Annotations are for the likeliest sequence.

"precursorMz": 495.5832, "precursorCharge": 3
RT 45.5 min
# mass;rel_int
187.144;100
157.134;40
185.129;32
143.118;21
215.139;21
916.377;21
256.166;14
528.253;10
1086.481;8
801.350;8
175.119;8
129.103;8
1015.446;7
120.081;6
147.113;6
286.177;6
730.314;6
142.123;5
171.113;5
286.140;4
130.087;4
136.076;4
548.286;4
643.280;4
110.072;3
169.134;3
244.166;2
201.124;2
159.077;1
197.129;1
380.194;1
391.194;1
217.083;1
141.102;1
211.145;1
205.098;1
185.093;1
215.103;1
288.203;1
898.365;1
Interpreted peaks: 175.119 (y1 +R), 391.194 (y3 +SE), 528.253 (y4 +H), 643.280 (y5 +D), 730.314 (y6 +S), 801.350 (y7 +A), 916.377 (y8 +D), 1015.446 (y9 +V), 1086.481 (y10 +A), 215.139 (b2 +TI), 286.177 (b3 +A), 898.365 (y8-H2O), 197.129 (b2-H2O), 187.144 (a2), 143.118 (int. AV-CO), 157.134 (int. IA-CO), 159.077 (int. AS), 171.113 (int. AV), 185.129 (int. IA), 215.103 (int. VD), 217.083 (int. SE), 256.166 (int. AIA), 286.140 (int. AVD), 110.072 (immonium H)
What it could be:
1. TIAIAVDASDHSER | firm
Modifications: none | Explained intensity: 86% | Backbone bonds with an ion: 11 of 13 | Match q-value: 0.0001 | Order not fixed by the main ion series: T1-I2, S12-E13

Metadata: Digest: trypsin. These spectra were measured on Q Exactive.